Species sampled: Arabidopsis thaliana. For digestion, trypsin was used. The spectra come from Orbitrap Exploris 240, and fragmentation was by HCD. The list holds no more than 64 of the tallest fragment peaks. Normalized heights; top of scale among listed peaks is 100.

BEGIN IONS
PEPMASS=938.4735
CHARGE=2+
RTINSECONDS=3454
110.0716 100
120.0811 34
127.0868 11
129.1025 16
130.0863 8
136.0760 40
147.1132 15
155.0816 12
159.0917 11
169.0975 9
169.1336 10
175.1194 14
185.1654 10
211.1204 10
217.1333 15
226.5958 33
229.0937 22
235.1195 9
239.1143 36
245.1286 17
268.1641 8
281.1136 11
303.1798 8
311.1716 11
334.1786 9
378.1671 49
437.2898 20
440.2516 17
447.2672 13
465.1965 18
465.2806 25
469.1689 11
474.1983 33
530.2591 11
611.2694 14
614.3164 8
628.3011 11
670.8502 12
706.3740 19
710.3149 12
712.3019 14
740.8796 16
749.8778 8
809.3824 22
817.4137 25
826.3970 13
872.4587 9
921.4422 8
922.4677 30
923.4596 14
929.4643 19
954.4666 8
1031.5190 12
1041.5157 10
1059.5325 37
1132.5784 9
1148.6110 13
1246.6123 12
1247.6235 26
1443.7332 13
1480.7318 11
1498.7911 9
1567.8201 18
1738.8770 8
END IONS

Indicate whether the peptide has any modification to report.
No reportable modification.

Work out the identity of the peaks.
281.1136 [y2], 378.1671 [y3], 465.1965 [y4], 817.4137 [y8], 954.4666 [y9], 1738.8770 [y17], 239.1143 [b2], 469.1689 [b4], 710.3149 [b7], 809.3824 [b8], 922.4677 [b9], 1059.5325 [b10], 530.2591 [b10 2+], 614.3164 [b12 2+], 670.8502 [b13 2+], 706.3740 [b14 2+], 1498.7911 [b15], 749.8778 [b15 2+], 1148.6110 [y11-H2O], 1041.5157 [b10-H2O], 740.8796 [b15-H2O 2+], 211.1204 [a2], 929.4643 [precursor-H2O 2+], 169.0975 [int PA], 217.1333 [int PF-CO], 235.1195 [int HP], 245.1286 [int PF], 440.2516 [int PALAS], 110.0716 [imm(H)], 120.0811 [imm(F)]

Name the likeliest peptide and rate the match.
HTDDAGLVLHPALASPFD, probability 0.99

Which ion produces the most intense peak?
m/z 110.0716 is labelled imm(H), which refers to the immonium ion of histidine.

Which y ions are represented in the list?
y2, y3, y4, y8, y9 and y17.

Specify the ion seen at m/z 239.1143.
m/z 239.1143 is assigned as b2, that is, the first 2 residues (HT), charge 1+.